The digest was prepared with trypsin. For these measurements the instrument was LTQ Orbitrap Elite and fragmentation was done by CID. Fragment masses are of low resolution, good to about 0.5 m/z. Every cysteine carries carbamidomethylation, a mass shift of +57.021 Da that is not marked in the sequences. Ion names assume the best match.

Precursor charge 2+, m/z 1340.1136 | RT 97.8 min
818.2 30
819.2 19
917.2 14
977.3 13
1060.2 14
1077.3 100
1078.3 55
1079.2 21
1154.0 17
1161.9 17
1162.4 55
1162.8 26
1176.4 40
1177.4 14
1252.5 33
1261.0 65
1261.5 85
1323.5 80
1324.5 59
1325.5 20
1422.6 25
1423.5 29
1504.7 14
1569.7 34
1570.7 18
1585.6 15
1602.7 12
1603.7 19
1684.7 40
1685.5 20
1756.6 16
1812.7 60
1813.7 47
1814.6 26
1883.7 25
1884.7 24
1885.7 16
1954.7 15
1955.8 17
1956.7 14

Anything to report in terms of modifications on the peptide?
The answer is no.

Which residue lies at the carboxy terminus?
Arginine, i.e. R.

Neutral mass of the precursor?
Neutral mass: 2678.213 Da; formula: (m/z − 1.00728) × 2.

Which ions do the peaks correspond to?
mz,ion
1077.3,y9
1261.5,y24++
1323.5,y11
1812.7,y16
1324.5,y11 M+1
1162.4,y22++
1078.3,y9 M+1
1813.7,y16 M+1
1684.7,y14
1176.4,y10
1569.7,y13
818.2,y7
1883.7,y17
1422.6,y12
1884.7,y17 M+1
819.2,y7 M+1
1570.7,y13 M+1
1955.8,y18 M+1
1954.7,y18
1177.4,y10 M+1
917.2,y8
977.3,b12-H2O
1602.7,b17

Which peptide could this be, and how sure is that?
SAPTPAEAAAGADFVFVCVGNDEDLR 99%

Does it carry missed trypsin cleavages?
None.

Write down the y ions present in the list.
y7, y8, y9, y10, y11, y12, y13, y14, y16, y17, y18, y22 and y24.

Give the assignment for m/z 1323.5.
Ion y11 is the peak at m/z 1323.5: the last 11 residues (FVCVGNDEDLR), charge 1+.